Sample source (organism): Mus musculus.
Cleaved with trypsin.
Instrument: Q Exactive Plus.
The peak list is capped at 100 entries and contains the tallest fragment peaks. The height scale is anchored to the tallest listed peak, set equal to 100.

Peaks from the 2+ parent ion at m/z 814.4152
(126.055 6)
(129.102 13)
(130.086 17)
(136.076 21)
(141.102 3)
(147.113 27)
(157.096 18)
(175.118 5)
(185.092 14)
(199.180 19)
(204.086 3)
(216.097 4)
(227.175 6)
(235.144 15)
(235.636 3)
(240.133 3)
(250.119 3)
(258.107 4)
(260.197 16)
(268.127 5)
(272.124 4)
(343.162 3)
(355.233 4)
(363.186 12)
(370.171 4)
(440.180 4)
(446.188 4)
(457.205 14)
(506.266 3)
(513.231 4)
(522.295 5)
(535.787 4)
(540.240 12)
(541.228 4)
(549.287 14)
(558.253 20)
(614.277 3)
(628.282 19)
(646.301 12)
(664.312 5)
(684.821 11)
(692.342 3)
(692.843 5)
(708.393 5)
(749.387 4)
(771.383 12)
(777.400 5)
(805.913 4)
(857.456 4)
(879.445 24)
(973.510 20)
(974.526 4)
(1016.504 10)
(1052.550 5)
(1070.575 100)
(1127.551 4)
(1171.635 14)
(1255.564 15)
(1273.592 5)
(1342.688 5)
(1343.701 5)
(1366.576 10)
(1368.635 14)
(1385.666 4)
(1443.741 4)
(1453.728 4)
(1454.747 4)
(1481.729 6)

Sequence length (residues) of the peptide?
Residues: 16.

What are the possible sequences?
SPTGNTPPVIDSVSEK, probability 99%

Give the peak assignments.
ion	m/z
y1	147.11
y3	363.19
y5	549.29
y6	664.31
y7	777.40
y9	973.51
y10	1070.58
y10(2+)	535.79
y11	1171.64
y13	1342.69
y14	1443.74
b2	185.09
b4	343.16
b5	457.21
b6	558.25
b15	1481.73
y1-H2O	129.10
y1-NH3	130.09
y6-H2O	646.30
y10-H2O	1052.55
b3-H2O	268.13
b5-NH3	440.18
b6-H2O	540.24
b6-NH3	541.23
a2	157.10
a15	1453.73
precursor-NH3(2+)	805.91
int. NT	216.10
int. PTGN	370.17
int. PPVID	522.30
y13+i	1343.70